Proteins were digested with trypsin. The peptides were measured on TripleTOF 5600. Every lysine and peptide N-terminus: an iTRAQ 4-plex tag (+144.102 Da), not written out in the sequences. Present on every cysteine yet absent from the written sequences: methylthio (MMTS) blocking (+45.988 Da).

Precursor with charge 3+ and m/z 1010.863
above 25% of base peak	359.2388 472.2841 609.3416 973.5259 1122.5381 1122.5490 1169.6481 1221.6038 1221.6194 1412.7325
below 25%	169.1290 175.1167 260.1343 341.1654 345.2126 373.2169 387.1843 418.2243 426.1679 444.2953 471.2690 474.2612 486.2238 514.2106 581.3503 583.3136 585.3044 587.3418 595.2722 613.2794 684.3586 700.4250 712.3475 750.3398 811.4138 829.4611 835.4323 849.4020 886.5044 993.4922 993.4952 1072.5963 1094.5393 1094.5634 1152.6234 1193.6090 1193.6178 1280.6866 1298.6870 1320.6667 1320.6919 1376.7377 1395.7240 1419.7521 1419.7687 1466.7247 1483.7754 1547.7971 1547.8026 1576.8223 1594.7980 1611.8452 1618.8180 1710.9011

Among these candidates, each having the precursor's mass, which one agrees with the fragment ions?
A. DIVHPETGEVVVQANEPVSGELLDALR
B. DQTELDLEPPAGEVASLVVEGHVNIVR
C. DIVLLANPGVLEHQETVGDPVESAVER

DIVHPETGEVVVQANEPVSGELLDALR, labeled A. A count of matched b and y ions gives 26 for A, 2 for B and 5 for C.

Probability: 99%
Explained peaks:
- 175.1167: y_1
- 359.2388: y_3
- 474.2612: y_4
- 587.3418: y_5
- 700.4250: y_6
- 829.4611: y_7
- 886.5044: y_8
- 973.5259: y_9
- 1072.5963: y_10
- 1169.6481: y_11
- 1298.6870: y_12
- 1412.7325: y_13
- 1483.7754: y_14
- 1611.8452: y_15
- 1710.9011: y_16
- 260.1343: b_1
- 373.2169: b_2
- 472.2841: b_3
- 609.3416: b_4
- 835.4323: b_6
- 418.2243: b_6²⁺
- 993.4952: b_8
- 1122.5490: b_9
- 1221.6194: b_10
- 1320.6919: b_11
- 1419.7521: b_12
- 1547.8026: b_13
- 1618.8180: b_14
- 1152.6234: y_11-NH3
- 1280.6866: y_12-H2O
- 1395.7240: y_13-NH3
- 1466.7247: y_14-NH3
- 1594.7980: y_15-NH3
- 1320.6667: y_25-H2O²⁺
- 444.2953: a_3
- 581.3503: a_4
- 1193.6178: a_10
- 387.1843: internal TGEV
- 514.2106: internal PETGE
- 613.2794: internal PETGEV